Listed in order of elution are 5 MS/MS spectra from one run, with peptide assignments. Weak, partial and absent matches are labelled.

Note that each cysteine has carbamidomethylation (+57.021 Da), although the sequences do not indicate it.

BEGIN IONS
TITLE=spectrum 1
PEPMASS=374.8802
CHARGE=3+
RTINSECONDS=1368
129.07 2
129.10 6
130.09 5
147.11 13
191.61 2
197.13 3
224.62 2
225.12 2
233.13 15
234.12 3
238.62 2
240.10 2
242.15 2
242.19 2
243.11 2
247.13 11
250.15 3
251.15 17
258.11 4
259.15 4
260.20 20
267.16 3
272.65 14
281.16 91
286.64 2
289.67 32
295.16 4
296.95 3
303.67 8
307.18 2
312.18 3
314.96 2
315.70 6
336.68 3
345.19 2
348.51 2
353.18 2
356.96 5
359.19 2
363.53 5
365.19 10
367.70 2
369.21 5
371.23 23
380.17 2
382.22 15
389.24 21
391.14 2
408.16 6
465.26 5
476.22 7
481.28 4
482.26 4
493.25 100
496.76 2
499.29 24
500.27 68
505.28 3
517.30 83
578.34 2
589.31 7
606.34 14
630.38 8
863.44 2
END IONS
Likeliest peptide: LHNQLQELK
Conf.: very strong
Competing matches: none
Intensity explained: 69% | Precursor neutral mass: 1121.619 Da
Ions assigned:
129.10  y1-H2O
130.09  y1-NH3
147.11  y1
238.62  b4-NH3++
240.10  QE-H2O internal
242.15  QL internal
242.19  y2-H2O
243.11  NQ internal
247.13  b4++
250.15  y4-H2O++
251.15  b2
258.11  QE internal
259.15  y4++
260.20  y2
295.16  b5-NH3++
303.67  b5++
307.18  y5-NH3++
315.70  y5++
359.19  b6-NH3++
365.19  b3
367.70  b6++
369.21  precursor-NH3+++
371.23  y3-H2O
380.17  HNQ internal
389.24  y3
465.26  a4
476.22  b4-NH3
493.25  b4
496.76  y8-NH3++
499.29  y4-H2O
500.27  y4-NH3
505.28  y8++
517.30  y4
578.34  a5
589.31  b5-NH3
606.34  b5
630.38  y5
863.44  b7

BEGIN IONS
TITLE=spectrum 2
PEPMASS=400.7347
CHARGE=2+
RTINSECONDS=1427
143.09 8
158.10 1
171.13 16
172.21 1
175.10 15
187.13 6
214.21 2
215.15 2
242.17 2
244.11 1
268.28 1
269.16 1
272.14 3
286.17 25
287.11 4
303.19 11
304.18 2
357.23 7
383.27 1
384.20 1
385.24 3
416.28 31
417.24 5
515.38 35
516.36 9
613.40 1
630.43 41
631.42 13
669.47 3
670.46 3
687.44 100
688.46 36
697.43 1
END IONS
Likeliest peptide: LGDVIQR
Conf.: weak
Competing matches: none
Precursor neutral mass: 799.455 Da
Ions assigned: none made

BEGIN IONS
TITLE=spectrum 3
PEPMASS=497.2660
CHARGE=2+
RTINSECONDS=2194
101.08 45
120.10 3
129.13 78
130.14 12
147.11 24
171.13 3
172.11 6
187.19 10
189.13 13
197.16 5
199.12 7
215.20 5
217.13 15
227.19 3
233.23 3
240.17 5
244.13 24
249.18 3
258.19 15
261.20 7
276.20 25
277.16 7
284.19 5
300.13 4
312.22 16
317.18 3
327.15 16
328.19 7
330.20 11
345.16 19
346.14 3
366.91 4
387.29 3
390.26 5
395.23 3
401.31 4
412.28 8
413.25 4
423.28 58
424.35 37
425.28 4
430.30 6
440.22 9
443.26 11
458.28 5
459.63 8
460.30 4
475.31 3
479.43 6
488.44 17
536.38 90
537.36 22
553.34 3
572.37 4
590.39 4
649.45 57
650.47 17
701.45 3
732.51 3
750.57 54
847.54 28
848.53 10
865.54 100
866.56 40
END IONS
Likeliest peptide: GADTILFEK
Conf.: weak
Competing matches: none
Precursor neutral mass: 992.517 Da
Ions assigned: none made

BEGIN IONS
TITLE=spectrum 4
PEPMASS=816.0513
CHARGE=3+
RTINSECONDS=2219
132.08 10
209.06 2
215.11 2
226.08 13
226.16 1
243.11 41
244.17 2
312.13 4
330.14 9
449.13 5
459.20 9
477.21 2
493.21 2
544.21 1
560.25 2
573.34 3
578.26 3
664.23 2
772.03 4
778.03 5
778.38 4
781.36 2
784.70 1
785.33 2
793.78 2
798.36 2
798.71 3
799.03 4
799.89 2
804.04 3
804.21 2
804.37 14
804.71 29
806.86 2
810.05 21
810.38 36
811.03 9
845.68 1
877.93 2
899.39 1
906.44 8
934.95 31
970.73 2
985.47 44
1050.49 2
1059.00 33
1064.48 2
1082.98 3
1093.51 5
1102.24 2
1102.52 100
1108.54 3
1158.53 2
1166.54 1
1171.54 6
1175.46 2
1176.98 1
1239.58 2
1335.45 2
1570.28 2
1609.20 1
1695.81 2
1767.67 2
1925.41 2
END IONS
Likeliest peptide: NQSFTGGSEVSIMCSATGYPKPK
Conf.: strong
Competing matches: none
Intensity explained: 71% | Precursor neutral mass: 2445.132 Da
Ions assigned:
215.11  a2
226.08  b2-NH3
226.16  y2-H2O
243.11  b2
244.17  y2
312.13  b3-H2O
330.14  b3
459.20  b4-H2O
477.21  b4
560.25  b5-H2O
810.05  precursor-H2O+++
810.38  precursor-NH3+++
877.93  y16++
906.44  y17++
934.95  y18++
985.47  y19++
1050.49  y20-NH3++
1059.00  y20++
1093.51  y21-H2O++
1102.52  y21++
1108.54  y10
1166.54  y22++
1239.58  y11

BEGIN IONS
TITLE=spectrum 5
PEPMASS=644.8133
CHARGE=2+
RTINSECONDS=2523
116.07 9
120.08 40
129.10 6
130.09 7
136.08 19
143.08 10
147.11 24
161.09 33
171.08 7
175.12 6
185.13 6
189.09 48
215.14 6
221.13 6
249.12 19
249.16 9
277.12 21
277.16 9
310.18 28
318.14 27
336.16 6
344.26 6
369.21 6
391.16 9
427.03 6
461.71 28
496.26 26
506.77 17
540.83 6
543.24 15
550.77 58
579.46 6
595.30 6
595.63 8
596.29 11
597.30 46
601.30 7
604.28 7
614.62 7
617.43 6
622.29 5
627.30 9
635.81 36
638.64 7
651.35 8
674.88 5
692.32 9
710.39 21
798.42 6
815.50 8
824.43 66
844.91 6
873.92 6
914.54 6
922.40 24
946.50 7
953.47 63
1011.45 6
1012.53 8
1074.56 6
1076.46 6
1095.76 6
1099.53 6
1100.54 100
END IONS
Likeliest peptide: STFENLTWYK
Conf.: very strong
Competing matches: none
Intensity explained: 70% | Precursor neutral mass: 1287.612 Da
Ions assigned:
120.08  Imm-F
129.10  y1-H2O
130.09  y1-NH3
136.08  Imm-Y
147.11  y1
161.09  a2
171.08  b2-H2O
189.09  b2
215.14  LT internal
221.13  TF-CO internal
249.12  TF internal
277.12  FE internal
310.18  y2
318.14  b3-H2O
336.16  b3
391.16  FEN internal
496.26  y3
550.77  y8++
597.30  y4
601.30  y9++
635.81  precursor-H2O++
692.32  b6
710.39  y5
824.43  y6
953.47  y7
1100.54  y8

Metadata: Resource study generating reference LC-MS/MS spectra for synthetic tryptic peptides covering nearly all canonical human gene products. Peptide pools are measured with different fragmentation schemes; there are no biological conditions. Sample details: run type: standard. Precursors were fragmented using HCD. The sample consists of synthetic peptides.